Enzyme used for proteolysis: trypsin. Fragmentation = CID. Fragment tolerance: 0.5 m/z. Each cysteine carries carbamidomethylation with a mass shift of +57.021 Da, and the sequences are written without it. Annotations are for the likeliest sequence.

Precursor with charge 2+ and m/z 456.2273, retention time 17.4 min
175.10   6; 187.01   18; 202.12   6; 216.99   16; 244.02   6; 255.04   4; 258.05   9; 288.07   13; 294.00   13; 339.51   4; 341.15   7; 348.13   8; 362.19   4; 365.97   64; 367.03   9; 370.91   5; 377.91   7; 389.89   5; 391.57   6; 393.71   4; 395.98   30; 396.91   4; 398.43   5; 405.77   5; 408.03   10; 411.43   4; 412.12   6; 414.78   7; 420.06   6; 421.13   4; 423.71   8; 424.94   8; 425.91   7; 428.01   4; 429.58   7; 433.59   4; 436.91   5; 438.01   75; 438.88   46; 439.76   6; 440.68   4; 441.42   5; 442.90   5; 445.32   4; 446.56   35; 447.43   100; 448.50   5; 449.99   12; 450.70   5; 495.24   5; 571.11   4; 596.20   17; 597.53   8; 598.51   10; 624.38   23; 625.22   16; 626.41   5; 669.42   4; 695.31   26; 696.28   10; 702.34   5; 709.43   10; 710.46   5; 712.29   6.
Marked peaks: y2+ +PK (244.02), y3+ +P (341.15), y4+ +A (412.12), y6+ +PD (624.38), y7+ +A (695.31), b2+ +TD (216.99), b3+ +A (288.07), b6+ +PDA (571.11), parent-H2O++ (447.43), y7+ 13C (696.28)
Proposed peptide: TDAPDAPPK [0.98]
Chemical formula: C39H62N10O15; Theoretical neutral mass: 910.4396 Da; Mass error: +0.5 ppm; Share of listed intensity explained: 27%; Bond coverage: 5 of 8; Neutral mass: 910.440 Da; Order not fixed by the main ion series: T1-D2, P4-D5, P8-K9